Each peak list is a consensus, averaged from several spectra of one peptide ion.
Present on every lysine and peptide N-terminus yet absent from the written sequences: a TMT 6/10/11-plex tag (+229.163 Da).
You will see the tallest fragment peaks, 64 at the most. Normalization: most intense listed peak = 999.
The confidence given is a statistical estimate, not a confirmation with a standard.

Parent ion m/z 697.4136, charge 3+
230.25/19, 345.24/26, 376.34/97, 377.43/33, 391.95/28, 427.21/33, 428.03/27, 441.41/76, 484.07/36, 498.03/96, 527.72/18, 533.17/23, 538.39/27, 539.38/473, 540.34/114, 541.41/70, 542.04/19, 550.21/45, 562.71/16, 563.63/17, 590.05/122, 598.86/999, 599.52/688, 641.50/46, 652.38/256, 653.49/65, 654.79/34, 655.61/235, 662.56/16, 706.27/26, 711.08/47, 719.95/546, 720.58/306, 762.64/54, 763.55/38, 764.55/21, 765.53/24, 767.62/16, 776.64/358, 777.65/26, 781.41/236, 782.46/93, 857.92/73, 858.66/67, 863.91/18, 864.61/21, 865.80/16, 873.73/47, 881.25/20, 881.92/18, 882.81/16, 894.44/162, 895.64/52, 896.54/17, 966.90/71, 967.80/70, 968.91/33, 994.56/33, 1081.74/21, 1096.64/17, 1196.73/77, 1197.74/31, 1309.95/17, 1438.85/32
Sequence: DRPIAVLSDIEIYK
Probability: 0.99
PTMs: only the fixed ones; Chemical formula: C90[13C]8H162N20[15N]2O27; Backbone bonds with an ion: 10 of 13; Order taken from the database: R2-A5
Peaks accounted for: b(9) 2+ at 598.86, b(11) 2+ at 719.95, y(2) at 539.38, b(12) 2+ at 776.64, y(3) at 652.38, y(4) at 781.41, b(10) 2+ at 655.61, y(5) at 894.44, b(9)-H2O 2+ at 590.05, y(2) isotope at 540.34, y(1) at 376.34, b(7) 2+ at 498.03, b(9) at 1196.73, b(6) 2+ at 441.41, b(13) 2+ at 857.92, y(3) isotope at 653.49, y(13) 2+ at 873.73, y(9) 2+ at 654.79, b(7) at 994.56, y(1) isotope at 377.43, b(11) at 1438.85, b(9) isotope at 1197.74, b(1) at 345.24, b(5)-NH3 at 765.53, b(8) at 1081.74, y(7) at 1096.64

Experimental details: The sample was obtained from Zea mays. Spectra were acquired by CID fragmentation. Fragments were measured at unit resolution, so match them within 0.5 m/z.